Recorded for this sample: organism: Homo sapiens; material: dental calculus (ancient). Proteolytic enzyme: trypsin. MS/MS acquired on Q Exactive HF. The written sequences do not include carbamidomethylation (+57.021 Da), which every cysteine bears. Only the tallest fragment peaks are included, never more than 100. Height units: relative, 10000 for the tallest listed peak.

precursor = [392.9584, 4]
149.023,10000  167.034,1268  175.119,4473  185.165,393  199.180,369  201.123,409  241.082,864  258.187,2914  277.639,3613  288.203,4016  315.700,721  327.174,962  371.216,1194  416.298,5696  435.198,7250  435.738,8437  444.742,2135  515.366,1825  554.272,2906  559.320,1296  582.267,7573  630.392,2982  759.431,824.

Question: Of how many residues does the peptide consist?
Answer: Peptide length = 12 residues.

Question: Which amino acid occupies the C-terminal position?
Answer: Arginine [R].

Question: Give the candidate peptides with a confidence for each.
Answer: YRDFVEEDVKIR, probability 99%

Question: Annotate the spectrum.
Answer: y1 (175.119) | y2 (288.203) | y3 (416.298) | y4 (515.366) | y4++ (258.187) | y5 (630.392) | y5++ (315.700) | y6 (759.431) | y7++ (444.742) | b3 (435.198) | b4 (582.267) | y6-H2O++ (371.216) | y7-H2O++ (435.738) | a4 (554.272)

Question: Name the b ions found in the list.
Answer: b3 and b4.